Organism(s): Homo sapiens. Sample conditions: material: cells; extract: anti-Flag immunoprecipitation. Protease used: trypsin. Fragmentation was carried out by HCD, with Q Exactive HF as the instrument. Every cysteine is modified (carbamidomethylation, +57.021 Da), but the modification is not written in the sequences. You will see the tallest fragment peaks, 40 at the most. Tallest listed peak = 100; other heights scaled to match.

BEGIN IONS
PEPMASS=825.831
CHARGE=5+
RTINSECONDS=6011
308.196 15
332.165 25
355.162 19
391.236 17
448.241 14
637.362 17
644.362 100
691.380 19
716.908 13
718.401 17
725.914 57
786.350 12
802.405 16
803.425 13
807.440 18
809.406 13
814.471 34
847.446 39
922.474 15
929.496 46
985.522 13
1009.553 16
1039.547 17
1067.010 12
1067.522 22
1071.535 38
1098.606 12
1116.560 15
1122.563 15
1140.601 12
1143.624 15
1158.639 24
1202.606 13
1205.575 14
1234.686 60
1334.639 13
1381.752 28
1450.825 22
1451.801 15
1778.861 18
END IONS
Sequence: SMILEDLESALAEHAPAPQEVNSELPPLTIDGIPVSVDK (prob. 90%)
Modifications: none
Protein: Nuclear respiratory factor 1 (NRF1, Q16656)
Location: 161-199
Observed mass: 4124.119 Da
What each peak is:
int. LPP: 308.196
b3: 332.165
int. PQE: 355.162
y4: 448.241
int. PPLTID: 637.362
y6: 644.362
y14-18^2: 716.908
y14^2: 725.914
b7: 802.405
y8: 814.471
y9: 929.496
b20^2: 1067.010
b21^2: 1116.560
y11: 1143.624
b11: 1202.606
y14: 1450.825
b17: 1778.861